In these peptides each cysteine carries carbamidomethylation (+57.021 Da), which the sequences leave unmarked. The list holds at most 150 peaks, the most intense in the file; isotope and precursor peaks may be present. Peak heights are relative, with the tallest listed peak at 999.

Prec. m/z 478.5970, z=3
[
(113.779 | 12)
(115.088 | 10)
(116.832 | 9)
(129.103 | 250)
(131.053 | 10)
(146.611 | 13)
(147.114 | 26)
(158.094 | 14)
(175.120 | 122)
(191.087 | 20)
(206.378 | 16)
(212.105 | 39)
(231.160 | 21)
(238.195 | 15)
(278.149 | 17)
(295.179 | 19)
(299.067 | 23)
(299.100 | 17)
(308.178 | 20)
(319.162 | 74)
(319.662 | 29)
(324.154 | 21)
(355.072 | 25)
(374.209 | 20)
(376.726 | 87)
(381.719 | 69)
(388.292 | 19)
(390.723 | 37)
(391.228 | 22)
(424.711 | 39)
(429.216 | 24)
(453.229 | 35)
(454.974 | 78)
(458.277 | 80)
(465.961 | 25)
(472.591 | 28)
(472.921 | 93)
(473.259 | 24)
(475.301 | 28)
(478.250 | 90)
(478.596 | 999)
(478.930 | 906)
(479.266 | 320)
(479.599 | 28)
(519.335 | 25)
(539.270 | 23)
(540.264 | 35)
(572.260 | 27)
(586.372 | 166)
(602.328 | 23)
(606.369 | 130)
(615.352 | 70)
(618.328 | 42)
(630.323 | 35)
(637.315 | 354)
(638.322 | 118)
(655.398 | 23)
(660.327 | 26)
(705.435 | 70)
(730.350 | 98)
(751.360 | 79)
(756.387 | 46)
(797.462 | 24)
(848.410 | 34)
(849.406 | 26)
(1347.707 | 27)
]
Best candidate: RTVTKPNPSFMR (prob. 99%)
PTMs: none; Chemical formula: C62H104N20O17S; Theoretical neutral mass: 1432.7609 Da; Intensity explained: 69%; Bonds covered: 7 of 11; Source protein: Protein phosphatase Slingshot homolog 2 (SSH2, Q76I76); Protein's organism: Homo sapiens; Observed mass: 1432.769 Da; Residues whose order the peaks leave open: R1-T4, F10-M11
Matched peaks: 478.60 is precursor+++, 478.93 is precursor+++ iso1, 637.32 is y5+, 479.27 is precursor+++ iso2, 586.37 is b5+, 175.12 is y1+, 638.32 is y5+ iso1, 472.92 is precursor-NH3+++, 458.28 is b4+, 751.36 is y6+, 319.16 is y5++, 424.71 is y7++, 212.11 is int. PN, 390.72 is b7-NH3++, 453.23 is y3+, 540.26 is y4+, 848.41 is y7+, 319.66 is y5++ iso1, 472.59 is precursor-H2O+++, 479.60 is precursor+++ iso3, 797.46 is b7+, 473.26 is precursor-NH3+++ iso1, 391.23 is b7-NH3++ iso1, 158.09 is y1-NH3+
Probable co-eluting peptide: AKDEQSAVSMLKK (3+, m/z 478.93): 147.11 is y1+, 388.29 is y3+, 519.34 is y4+, 606.37 is y5+, 705.44 is y6+

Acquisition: Sample from Homo sapiens. Digest: trypsin. Spectra were acquired by HCD fragmentation.